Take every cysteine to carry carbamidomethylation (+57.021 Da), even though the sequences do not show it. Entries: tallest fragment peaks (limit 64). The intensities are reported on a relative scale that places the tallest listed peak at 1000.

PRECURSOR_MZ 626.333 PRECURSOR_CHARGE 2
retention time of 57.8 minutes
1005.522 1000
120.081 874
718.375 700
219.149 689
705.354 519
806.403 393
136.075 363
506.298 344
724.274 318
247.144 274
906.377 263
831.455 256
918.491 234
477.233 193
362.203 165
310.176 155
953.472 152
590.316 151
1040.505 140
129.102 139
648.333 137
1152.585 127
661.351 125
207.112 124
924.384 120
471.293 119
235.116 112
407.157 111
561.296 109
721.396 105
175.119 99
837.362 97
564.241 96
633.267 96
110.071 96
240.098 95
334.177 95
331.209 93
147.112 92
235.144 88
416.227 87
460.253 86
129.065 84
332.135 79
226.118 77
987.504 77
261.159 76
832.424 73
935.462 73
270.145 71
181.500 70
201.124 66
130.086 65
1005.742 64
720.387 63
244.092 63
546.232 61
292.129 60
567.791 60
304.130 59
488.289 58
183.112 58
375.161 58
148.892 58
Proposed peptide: VFSSLGALDTNK, 99%
Modifications: none
Monoisotopic mass: 1250.6507 Da
Matched intensity: 51%
Cleavages seen: 11 of 11
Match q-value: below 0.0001
Source protein: Rhomboid-like protease 5 (ROM5, Q6GV23)
Protein's organism: Toxoplasma gondii
Observed mass: 1250.651 Da
Order not shown by the fragments: none
Peaks accounted for: y_1 at 147.112; y_2 at 261.159; y_3 at 362.203; y_4 at 477.233; y_5 at 590.316; y_6 at 661.351; y_7 at 718.375; y_8 at 831.455; y_8++ at 416.227; y_9 at 918.491; y_10 at 1005.522; y_11 at 1152.585; b_2 at 247.144; b_3 at 334.177; y_1-H2O at 129.102; y_1-NH3 at 130.086; y_10-H2O at 987.504; y_11-H2O++ at 567.791; a_2 at 219.149; int GA at 129.065; int SL-H2O at 183.112; int SL at 201.124; F immonium at 120.081

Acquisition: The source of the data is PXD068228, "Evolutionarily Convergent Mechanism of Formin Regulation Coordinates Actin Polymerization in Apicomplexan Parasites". The sample was prepared from Toxoplasma gondii ME49. Sample conditions: strain: ME49; extract: in-gel tryptic digest. The enzyme used for digestion was trypsin. Instrument used: Orbitrap Eclipse.